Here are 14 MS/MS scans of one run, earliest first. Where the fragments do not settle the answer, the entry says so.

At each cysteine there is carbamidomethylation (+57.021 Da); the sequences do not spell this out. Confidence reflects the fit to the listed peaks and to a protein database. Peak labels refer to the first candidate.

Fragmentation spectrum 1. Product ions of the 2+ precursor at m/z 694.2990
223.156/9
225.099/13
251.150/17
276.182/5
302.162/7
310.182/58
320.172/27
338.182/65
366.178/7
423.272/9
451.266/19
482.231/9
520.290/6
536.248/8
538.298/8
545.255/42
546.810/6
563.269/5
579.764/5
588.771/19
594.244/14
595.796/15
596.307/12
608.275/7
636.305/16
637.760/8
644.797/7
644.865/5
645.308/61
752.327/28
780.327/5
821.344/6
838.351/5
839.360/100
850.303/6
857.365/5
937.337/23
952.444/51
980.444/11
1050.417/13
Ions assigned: y9-H3PO4 839.360 | b3 338.182 | prec-H3PO4 2+ 645.308 | y2 310.182 | y10-H3PO4 952.444 | y11-H3PO4 2+ 545.255 | y8-H3PO4 752.327 | b3-H2O 320.172 | y9 937.337 | y12-H3PO4 2+ 588.771 | b4 451.266 | int(HL) 251.150 | y11 2+ 594.244 | int(SH) 225.099 | y10 1050.417 | b11-H3PO4 980.444 | a4 423.272 | int(HL-CO) 223.156 | y4 482.231 | y12 2+ 637.760 | b5 538.298 | y6-H3PO4 608.275 | y8 850.303 | b5-H2O 520.290
Match: ISHLSGSGS(ph)GDER(+6)
Reliability: 0.80
Alternatives: ISHLSGS(ph)GSGDER(+6) 0.15
Too few site-determining ions to place the modification firmly.
Neutral mass: 1386.583 Da

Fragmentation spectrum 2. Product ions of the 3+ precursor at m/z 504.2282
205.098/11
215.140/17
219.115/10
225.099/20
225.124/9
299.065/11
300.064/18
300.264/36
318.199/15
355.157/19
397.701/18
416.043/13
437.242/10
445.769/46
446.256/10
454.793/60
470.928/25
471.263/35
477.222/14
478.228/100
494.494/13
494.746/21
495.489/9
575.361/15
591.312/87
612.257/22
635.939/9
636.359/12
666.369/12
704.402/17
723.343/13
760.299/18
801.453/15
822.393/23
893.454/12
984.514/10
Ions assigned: y3 478.228 | y4 591.312 | b8-H3PO4 822.393 | b6-H3PO4 612.257 | b7-H3PO4 2+ 355.157 | y5 704.402 | y6 801.453 | y2 318.199 | b2 205.098 | y8-H3PO4 984.514
Match: GFSHNS(ph)PLICHR(+6)
Reliability: 0.90
Alternatives: GFS(ph)HNSPLICHR(+6) 0.05
Too few site-determining ions to place the modification firmly.
PTMs: phosphorylation on S6 and a heavy SILAC label on R12 | Calculated monoisotopic mass: 1509.6644 Da | Precursor error: -1.1 ppm | Intensity explained: 39% | Neutral mass: 1509.663 Da | Residues the ladder does not order: G1-F2, S3-S6, H11-R12

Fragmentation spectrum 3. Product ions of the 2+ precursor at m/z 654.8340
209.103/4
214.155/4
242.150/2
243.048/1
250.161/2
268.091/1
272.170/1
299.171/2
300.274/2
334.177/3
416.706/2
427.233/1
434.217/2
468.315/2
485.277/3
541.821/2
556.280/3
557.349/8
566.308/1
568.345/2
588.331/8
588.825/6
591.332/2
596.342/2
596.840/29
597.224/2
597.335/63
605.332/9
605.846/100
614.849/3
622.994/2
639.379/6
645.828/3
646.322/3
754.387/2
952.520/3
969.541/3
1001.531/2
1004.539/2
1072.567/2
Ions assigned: prec-H3PO4 2+ 605.846 | a2 214.155 | prec-NH3 2+ 646.322 | prec-H2O 2+ 645.828 | y8-H3PO4 2+ 485.277 | y8-H3PO4 969.541 | b3 299.171 | y9-H3PO4 2+ 541.821 | y5 754.387 | y2-H3PO4 250.161 | b2 242.150 | b4 427.233
Match: QLGQQPFR(+6)S(ph)R(+6)
Reliability: 0.85
Alternatives: another sequence or form 0.15
PTMs: a heavy SILAC label on R8, phosphorylation on S9 and a heavy SILAC label on R10 | Calculated monoisotopic mass: 1307.6538 Da | Precursor error: -0.3 ppm | Intensity explained: 42% | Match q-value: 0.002 | Neutral mass: 1307.653 Da | Residues the ladder does not order: Q1-L2, P6-R10

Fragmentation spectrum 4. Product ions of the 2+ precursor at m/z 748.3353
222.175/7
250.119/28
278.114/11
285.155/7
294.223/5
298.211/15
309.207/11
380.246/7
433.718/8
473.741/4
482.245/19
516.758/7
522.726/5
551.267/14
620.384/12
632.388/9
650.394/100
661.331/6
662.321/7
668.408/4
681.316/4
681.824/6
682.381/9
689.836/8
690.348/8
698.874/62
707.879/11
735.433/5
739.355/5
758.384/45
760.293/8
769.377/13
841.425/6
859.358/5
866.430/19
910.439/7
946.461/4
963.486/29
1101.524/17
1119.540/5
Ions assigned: y6 758.384 | b3 285.155 | y7-H3PO4 841.425 | y5 661.331
Match: VANANST(ph)PPPYER
Reliability: 0.75
Alternatives: VANANS(ph)TPPPYER 0.10; another sequence or form 0.15
Too few site-determining ions to place the modification firmly.
Neutral mass: 1494.656 Da

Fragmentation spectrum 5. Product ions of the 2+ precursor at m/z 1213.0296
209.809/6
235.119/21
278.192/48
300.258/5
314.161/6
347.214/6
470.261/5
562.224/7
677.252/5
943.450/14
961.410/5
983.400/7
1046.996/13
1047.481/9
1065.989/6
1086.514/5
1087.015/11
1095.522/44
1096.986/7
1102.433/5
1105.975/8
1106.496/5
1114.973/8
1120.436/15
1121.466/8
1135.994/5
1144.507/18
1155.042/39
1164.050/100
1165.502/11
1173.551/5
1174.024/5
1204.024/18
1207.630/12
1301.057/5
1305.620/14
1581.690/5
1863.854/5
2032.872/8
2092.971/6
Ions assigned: prec-H3PO4 2+ 1164.050 | y2 278.192 | y20-H3PO4 2+ 1095.522 | b2 235.119 | prec-H2O 2+ 1204.024 | y20 2+ 1144.507 | b10 1120.436 | y11 1305.620 | y19-H3PO4 2+ 1046.996 | y11-H3PO4 1207.630 | b5 562.224 | b3-H2O 314.161 | y3-H3PO4 347.214 | y19-H3PO4 2092.971 | b10-H2O 1102.433 | b6 677.252 | y20-NH3 2+ 1135.994 | y16 1863.854
Match: HPPDDDLSQDSPEQEASK(+4)S(ph)PR(+6)
Reliability: 0.90
PTMs: a SILAC label on K18, phosphorylation on S19 and a heavy SILAC label on R21 | Calculated monoisotopic mass: 2424.0476 Da | Precursor error: -1.2 ppm | Intensity explained: 65% | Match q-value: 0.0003 | Neutral mass: 2424.045 Da | Residues the ladder does not order: P3-D5, L7-D10, S11-S19, P20-R21

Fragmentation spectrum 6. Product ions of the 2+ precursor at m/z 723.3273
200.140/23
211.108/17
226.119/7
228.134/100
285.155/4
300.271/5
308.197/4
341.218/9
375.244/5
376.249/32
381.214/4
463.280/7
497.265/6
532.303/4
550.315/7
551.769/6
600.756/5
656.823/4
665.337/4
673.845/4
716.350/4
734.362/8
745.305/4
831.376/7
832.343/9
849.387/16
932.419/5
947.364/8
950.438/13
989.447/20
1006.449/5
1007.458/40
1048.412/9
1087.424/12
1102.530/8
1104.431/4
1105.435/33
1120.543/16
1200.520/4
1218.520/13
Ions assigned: b2 228.134 | y10-H3PO4 1007.458 | y10 1105.435 | y3 376.249 | a2 200.140 | b2-NH3 211.108 | y8-H3PO4 849.387 | y11-H3PO4 1120.543 | y11 1218.520 | y9-H3PO4 950.438 | y10-H2O 1087.424 | y9 1048.412 | b3 341.218 | y7 832.343 | y8 947.364 | y7-H3PO4 734.362 | int(PQ) 226.119 | y5 550.315 | y4 463.280 | y11-H2O 2+ 600.756 | y11-H2O 1200.520 | b4-NH3 381.214 | y6 665.337 | int(NLG) 285.155 | y5-H2O 532.303
Match: LNLGTDS(ph)DSSPQK(+4)
Reliability: 0.90
PTMs: phosphorylation on S7 and a SILAC label on K13 | Calculated monoisotopic mass: 1444.6385 Da | Precursor error: +1.1 ppm | Intensity explained: 82% | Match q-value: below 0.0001 | Neutral mass: 1444.640 Da | Residues the ladder does not order: L1-N2, P11-K13

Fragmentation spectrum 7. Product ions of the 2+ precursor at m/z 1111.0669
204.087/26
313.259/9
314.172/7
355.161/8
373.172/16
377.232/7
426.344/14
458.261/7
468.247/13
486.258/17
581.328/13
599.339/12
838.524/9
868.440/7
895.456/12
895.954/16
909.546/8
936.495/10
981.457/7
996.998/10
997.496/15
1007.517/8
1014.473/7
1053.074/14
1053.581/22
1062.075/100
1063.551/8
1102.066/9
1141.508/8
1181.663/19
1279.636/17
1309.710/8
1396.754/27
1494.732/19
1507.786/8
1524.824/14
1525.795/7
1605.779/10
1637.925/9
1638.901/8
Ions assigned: prec-H3PO4 2+ 1062.075 | y14-H3PO4 1396.754 | y12-H3PO4 1181.663 | y14 1494.732 | y12 1279.636 | b5 486.258 | b4 373.172 | y15-H3PO4 1524.824 | y3 426.344 | b6-H2O 581.328 | b5-H2O 468.247 | b6 599.339 | y8 936.495 | y15-NH3 1605.779 | y2 313.259 | prec-H2O 2+ 1102.066 | y13-H3PO4 1309.710 | y9-H3PO4 909.546 | b4-H2O 355.161 | int(AEL) 314.172 | y16 2+ 868.440 | a5 458.261
Match: TAAELLQSQGSQAGGS(ph)QTLK(+4)R(+6)
Reliability: 0.70
Alternatives: TAAELLQSQGSQAGGSQT(ph)LK(+4)R(+6) 0.30
Too few site-determining ions to place the modification firmly.
Neutral mass: 2220.119 Da

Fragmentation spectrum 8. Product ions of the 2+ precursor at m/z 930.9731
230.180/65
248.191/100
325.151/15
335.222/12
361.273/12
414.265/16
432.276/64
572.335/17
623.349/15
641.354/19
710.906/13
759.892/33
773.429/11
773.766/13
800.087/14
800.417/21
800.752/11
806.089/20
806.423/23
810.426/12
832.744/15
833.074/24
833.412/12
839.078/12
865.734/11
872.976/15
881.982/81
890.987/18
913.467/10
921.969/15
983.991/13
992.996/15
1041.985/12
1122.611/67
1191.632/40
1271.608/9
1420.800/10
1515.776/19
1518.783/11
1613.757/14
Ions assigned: y2 248.191 | prec-H3PO4 2+ 881.982 | y11 1122.611 | y2-H2O 230.180 | y12-H3PO4 1191.632 | y14 2+ 759.892 | b16-H3PO4 1515.776 | b7-H3PO4 641.354 | b6 572.335 | b4-H2O 325.151 | prec-H2O 2+ 921.969 | b16 1613.757 | y14-H3PO4 2+ 710.906 | y3 361.273 | y15 2+ 810.426 | y14 1518.783 | y14-H3PO4 1420.800 | y12-H2O 1271.608
Match: GPSTPK(+4)S(ph)PGASNFSTLPK(+4)
Reliability: 0.90
PTMs: a SILAC label on K6, phosphorylation on S7 and a SILAC label on K18 | Calculated monoisotopic mass: 1859.9270 Da | Precursor error: +2.5 ppm | Intensity explained: 60% | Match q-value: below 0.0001 | Neutral mass: 1859.932 Da | Residues the ladder does not order: G1-S3, P5-K6, P8-T15, P17-K18

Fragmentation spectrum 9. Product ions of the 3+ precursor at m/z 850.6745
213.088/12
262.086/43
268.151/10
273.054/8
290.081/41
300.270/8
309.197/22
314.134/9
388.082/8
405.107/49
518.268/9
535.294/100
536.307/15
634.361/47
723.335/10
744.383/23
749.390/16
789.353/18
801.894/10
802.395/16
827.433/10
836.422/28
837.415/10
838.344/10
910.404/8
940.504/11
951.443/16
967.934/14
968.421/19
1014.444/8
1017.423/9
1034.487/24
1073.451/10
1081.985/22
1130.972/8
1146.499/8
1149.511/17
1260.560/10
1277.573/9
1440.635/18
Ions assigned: y4 535.294 | b3 405.107 | y5 634.361 | a2 262.086 | b2 290.081 | y7 836.422 | y9-H3PO4 1034.487 | y18-H3PO4 2+ 1081.985 | y2 309.197 | y13-H3PO4 2+ 789.353 | y12-H3PO4 1440.635 | y10-H3PO4 1149.511 | y8 951.443 | y6 749.390 | y16-H3PO4 2+ 967.934 | y17 2+ 1073.451 | y13 2+ 838.344 | y4 2+ 268.151 | y11-H3PO4 1277.573 | y4-NH3 518.268 | y18 2+ 1130.972 | y19-H3PO4 2+ 1146.499
Match: CEDLDELHYQDT(ph)DSDVPEQR(+6)
Reliability: 0.99
PTMs: phosphorylation on T12 and a heavy SILAC label on R20 | Calculated monoisotopic mass: 2548.9997 Da | Precursor error: +0.8 ppm | Intensity explained: 73% | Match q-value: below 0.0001 | Neutral mass: 2549.002 Da | Residues the ladder does not order: C1-E2, L4-L7, H8-T12, P17-E18, Q19-R20

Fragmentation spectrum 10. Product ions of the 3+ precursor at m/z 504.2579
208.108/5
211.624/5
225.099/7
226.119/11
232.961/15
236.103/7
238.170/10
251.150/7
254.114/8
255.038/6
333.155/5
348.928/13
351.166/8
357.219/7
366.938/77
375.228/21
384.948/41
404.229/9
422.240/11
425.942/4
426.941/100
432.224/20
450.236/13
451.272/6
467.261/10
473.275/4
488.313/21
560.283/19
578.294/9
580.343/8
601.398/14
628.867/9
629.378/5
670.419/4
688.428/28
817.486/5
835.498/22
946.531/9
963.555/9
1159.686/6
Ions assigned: y6 688.428 | y7 835.498 | y3 375.228 | y4 488.313 | y5 601.398 | b5-H3PO4 450.236 | int(PPVQ) 422.240 | y2 238.170 | y11 2+ 628.867 | b6-H3PO4 578.294 | y8-NH3 946.531 | y8 963.555 | b4-H3PO4 351.166 | y10 2+ 580.343 | b3-H3PO4 254.114 | y3-H2O 357.219 | b2 255.038 | y10 1159.686 | y7-H2O 817.486 | y6-H2O 670.419 | y8-H2O 2+ 473.275
Match: SS(ph)PPVQFSLLHSK(+4)
Reliability: 0.70
Alternatives: S(ph)SPPVQFSLLHSK(+4) 0.25
Too few site-determining ions to place the modification firmly.
Neutral mass: 1509.752 Da

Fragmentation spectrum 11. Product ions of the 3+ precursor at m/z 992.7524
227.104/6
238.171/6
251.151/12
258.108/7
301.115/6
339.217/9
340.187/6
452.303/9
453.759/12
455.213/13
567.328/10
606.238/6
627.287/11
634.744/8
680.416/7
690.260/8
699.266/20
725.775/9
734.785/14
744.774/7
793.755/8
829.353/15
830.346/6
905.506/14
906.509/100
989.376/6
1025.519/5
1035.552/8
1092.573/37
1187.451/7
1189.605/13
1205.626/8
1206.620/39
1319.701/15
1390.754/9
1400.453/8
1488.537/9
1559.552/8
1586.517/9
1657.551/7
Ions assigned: y8 906.509 | y11 1206.620 | y10 1092.573 | b8 829.353 | y12 1319.701 | int(PELD) 455.213 | y11-NH3 1189.605 | y8 2+ 453.759 | b2 251.151 | b6 627.287 | y5 567.328 | b14 1586.517 | y13 1390.754 | y4 452.303 | b14-H3PO4 1488.537 | y3 339.217 | b14 2+ 793.755 | y9 1035.552 | b12 1400.453 | int(GEA) 258.108 | y6 680.416 | b14-H3PO4 2+ 744.774 | b15 1657.551 | b11-H3PO4 1187.451 | int(EP) 227.104 | int(NGE) 301.115 | int(PEL) 340.187 | y2 238.171 | b9 989.376
Match: LHGGFDSDCS(ph)EDGEALNGEPELDLTSK(+4)
Reliability: 0.98
PTMs: phosphorylation on S10 and a SILAC label on K27 | Calculated monoisotopic mass: 2975.2318 Da | Precursor error: +1.2 ppm | Intensity explained: 79% | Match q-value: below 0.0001 | Neutral mass: 2975.235 Da | Residues the ladder does not order: L1-H2, G3-D6, S7-D8, S10-D12, G13-E14, P20-E21, S26-K27

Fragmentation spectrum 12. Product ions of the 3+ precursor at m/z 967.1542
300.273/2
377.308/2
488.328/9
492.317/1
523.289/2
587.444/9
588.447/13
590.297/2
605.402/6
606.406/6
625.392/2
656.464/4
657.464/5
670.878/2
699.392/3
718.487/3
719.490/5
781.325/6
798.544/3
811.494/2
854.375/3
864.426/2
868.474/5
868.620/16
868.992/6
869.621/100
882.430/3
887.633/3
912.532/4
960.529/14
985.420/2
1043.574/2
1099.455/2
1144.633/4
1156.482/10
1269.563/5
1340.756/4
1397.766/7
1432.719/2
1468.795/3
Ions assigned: y19 2+ 960.529 | y4 488.328 | y13 1397.766 | y17 2+ 868.474 | y10 1144.633 | y8 912.532 | y12 1340.756 | y14 1468.795 | y13 2+ 699.392 | b9-H3PO4 882.430 | y9 1043.574 | y12 2+ 670.878 | y5 625.392 | int(PSPGLA) 523.289 | y7 811.494
Match: TVQS(ph)PNSSVPSPGLAGPVTMTSVHPPIR(+6)
Reliability: 0.55
Alternatives: TVQSPNSS(ph)VPSPGLAGPVTMTSVHPPIR(+6) 0.15; TVQSPNS(ph)SVPSPGLAGPVTMTSVHPPIR(+6) 0.10; T(ph)VQSPNSSVPSPGLAGPVTMTSVHPPIR(+6) 0.05
Too few site-determining ions to place the modification firmly.
Neutral mass: 2898.441 Da

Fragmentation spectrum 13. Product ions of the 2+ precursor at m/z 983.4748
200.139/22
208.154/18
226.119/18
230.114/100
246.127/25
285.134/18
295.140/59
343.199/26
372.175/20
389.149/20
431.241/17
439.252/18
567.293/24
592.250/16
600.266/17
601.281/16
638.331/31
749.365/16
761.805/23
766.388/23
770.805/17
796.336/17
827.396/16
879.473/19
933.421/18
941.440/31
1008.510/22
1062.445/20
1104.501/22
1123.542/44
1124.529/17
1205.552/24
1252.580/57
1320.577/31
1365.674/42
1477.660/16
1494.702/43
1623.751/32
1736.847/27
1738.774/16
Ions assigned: b2 230.114 | y11 1252.580 | y10 1123.542 | y13 1494.702 | y12 1365.674 | y14 1623.751 | y6 638.331 | y15 1736.847 | b3 343.199 | y5 567.293 | y7 766.388 | y9 1008.510 | int(LEE) 372.175 | y8 879.473 | y8-H2O 2+ 431.241 | b5 601.281 | y7-NH3 749.365
Match: TQLEELEDELQATEDAK(+4)
Reliability: 0.99
PTMs: a SILAC label on K17 | Calculated monoisotopic mass: 1964.9364 Da | Precursor error: -0.7 ppm | Intensity explained: 53% | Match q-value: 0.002 | Neutral mass: 1964.935 Da | Residues the ladder does not order: T1-Q2, T13-K17

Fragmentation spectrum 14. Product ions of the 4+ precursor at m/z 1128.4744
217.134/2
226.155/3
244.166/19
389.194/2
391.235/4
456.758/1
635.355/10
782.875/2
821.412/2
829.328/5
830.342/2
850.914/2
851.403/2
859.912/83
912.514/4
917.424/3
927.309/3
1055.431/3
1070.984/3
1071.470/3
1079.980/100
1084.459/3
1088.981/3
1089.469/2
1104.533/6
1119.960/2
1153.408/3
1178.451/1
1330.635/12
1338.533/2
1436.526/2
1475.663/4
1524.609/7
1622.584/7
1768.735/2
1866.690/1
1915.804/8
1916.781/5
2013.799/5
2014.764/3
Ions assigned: -
Match: unidentified
Neutral mass: 4509.868 Da

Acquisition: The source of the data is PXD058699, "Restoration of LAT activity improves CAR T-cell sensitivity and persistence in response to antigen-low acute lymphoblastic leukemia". The biological material was derived from Homo sapiens. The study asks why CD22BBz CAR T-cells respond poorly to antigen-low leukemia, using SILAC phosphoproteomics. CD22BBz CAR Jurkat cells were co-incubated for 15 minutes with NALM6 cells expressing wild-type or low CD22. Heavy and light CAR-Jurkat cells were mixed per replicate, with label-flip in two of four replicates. Sample details: strain: Jurkat (CD22BBz CAR clone) co-incubated with NALM6; material: cells; time: 15 min co-incubation; extract: phosphopeptides (TiO2 and Fe-NTA enrichment); fraction: high pH fraction 5. Protease: trypsin. The fragmentation method was HCD, and the measurements were made on Q Exactive HF-X.